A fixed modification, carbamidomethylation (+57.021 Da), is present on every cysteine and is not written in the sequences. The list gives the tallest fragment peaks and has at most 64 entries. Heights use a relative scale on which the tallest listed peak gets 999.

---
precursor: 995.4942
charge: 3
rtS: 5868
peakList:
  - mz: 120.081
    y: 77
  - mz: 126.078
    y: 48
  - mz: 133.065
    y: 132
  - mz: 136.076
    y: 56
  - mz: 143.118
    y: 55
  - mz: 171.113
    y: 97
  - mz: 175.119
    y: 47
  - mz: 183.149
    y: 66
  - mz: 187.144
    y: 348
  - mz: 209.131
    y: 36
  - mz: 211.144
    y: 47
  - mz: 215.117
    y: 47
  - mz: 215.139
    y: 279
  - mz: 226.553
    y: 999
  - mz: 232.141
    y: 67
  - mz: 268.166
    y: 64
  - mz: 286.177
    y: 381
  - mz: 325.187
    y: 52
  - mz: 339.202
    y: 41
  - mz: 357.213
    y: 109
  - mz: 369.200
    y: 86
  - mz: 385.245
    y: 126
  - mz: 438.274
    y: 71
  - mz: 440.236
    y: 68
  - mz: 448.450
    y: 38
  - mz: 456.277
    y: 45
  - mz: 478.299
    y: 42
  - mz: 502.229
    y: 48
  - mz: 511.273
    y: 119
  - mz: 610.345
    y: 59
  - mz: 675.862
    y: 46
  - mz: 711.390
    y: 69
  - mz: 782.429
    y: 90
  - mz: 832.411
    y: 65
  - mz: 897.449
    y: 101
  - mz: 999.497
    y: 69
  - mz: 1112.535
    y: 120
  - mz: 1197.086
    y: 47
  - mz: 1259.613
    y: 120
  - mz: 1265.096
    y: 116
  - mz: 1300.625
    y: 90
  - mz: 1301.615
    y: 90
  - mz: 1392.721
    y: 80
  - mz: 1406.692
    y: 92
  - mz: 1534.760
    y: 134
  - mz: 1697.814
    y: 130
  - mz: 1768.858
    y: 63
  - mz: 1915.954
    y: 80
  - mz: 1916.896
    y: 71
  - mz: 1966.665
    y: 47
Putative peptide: TIAVAPIGCSVFAYQFFNTDATVAAHGR (confidence 70%) or TLAVAPIGCSVFAYQFFNTDATVAAHGR (confidence 25%)
The I/L forms fit the peaks equally well.
Observed mass: 2983.461 Da
Ions assigned (best match): 286.18 (b3); 187.14 (a2); 215.14 (b2); 1534.76 (y14); 1697.81 (y15); 385.25 (b4); 1112.54 (y11); 1259.61 (y12); 511.27 (y5); 1265.10 (y23^2+); 897.45 (y9); 171.11 (int(AV)); 1406.69 (y13); 782.43 (y8); 1300.63 (y24^2+); 369.20 (y3); 120.08 (immonium F); 438.27 (b5-H2O); 711.39 (y7); 440.24 (y4); 232.14 (y2); 183.15 (int(PI-CO)); 268.17 (b3-H2O); 1768.86 (y16); 610.35 (y6); 136.08 (immonium Y); 143.12 (int(AV-CO)); 215.12 (y2-NH3); 175.12 (y1); 211.14 (int(PI)); 456.28 (b5); 339.20 (int(AVAP))

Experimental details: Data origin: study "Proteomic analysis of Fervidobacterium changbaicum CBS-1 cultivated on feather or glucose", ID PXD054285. The origin of the sample is Fervidobacterium changbaicum. Experimental condition: strain: CBS-1; genome: CP026721. Proteolysis: trypsin. Source instrument: Orbitrap Exploris 480.